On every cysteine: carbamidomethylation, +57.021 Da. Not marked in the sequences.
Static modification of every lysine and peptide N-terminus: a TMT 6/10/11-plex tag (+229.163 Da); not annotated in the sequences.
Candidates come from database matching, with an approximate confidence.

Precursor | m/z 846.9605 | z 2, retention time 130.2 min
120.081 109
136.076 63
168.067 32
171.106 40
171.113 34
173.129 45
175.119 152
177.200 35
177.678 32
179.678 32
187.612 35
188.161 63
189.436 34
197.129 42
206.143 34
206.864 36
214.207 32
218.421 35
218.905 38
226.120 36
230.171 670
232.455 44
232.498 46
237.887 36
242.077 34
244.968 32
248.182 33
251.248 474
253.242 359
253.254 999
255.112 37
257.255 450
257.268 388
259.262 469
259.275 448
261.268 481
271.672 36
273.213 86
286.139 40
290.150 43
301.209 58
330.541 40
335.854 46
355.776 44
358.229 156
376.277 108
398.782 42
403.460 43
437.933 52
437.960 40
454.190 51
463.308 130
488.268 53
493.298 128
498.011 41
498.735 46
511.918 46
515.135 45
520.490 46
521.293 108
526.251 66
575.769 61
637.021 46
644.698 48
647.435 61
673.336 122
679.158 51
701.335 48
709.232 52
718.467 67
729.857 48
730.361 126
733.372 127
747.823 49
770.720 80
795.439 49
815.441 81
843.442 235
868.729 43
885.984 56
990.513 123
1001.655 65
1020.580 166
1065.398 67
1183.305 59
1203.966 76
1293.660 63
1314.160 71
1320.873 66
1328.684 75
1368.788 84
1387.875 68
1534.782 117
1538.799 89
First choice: AGAEN[Deamidated]GLFLSSIQR
Match confidence: fair, 65%
Observed mass: 1691.906 Da
Peak annotations:
- 230.171: tag ion
- 843.442: b7
- 1020.580: y9
- 358.229: b2
- 175.119: y1
- 730.361: b6
- 990.513: b8
- 673.336: b5
- 120.081: immonium F
- 273.213: a1
- 301.209: b1

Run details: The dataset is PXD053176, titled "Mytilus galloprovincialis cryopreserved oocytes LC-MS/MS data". The sample material stems from Mytilus galloprovincialis. Conditions of this sample: material: oocytes; multiplexed conditions: seawater control, DMSO 1.5 M, ethylene glycol 1.5 M, each cryoprotectant with flash freezing or monitored slow freezing; fraction: 4. Proteolysis was carried out with trypsin. Spectra were acquired on LTQ Orbitrap Elite.